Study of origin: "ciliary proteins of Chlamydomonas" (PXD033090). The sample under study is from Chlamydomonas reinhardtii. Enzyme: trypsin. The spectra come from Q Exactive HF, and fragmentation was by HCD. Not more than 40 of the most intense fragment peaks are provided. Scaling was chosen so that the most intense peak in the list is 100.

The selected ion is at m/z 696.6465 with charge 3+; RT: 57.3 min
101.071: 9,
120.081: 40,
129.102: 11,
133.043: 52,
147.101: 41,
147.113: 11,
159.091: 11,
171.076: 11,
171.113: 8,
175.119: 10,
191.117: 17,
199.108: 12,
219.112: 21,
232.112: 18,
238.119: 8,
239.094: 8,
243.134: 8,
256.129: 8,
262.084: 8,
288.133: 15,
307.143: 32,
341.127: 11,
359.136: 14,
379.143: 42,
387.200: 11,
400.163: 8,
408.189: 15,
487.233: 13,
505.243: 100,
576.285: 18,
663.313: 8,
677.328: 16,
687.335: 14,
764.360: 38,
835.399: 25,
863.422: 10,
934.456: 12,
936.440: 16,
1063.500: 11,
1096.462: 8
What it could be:
1. FAC(cam)VSATGPTC(cam)TASTAPTC(cam)K [almost certain]
Mods: carbamidomethylation on C3, carbamidomethylation on C11 and carbamidomethylation on C19
Molecular formula: C85H138N24O31S3
Calculated monoisotopic mass: 2086.9122 Da
Protein: Uncharacterized protein (CHLRE_09g392867v5, A0A2K3DCH9)
Taxon: Chlamydomonas reinhardtii
Peak annotations:
* 120.081 = immonium F
* 129.102 = y1-H2O
* 133.043 = immonium C(cam)
* 147.113 = y1
* 171.113 = int PT-CO
* 191.117 = a2
* 199.108 = int PT
* 219.112 = b2
* 238.119 = int TGP-H2O
* 256.129 = int TGP
* 262.084 = int TC(cam)
* 307.143 = y2
* 341.127 = int PTC(cam)-H2O
* 359.136 = int PTC(cam)
* 379.143 = b3
* 408.189 = y3
* 487.233 = y4-H2O
* 505.243 = y4
* 576.285 = y5
* 677.328 = y6
* 764.360 = y7
* 835.399 = y8
* 936.440 = y9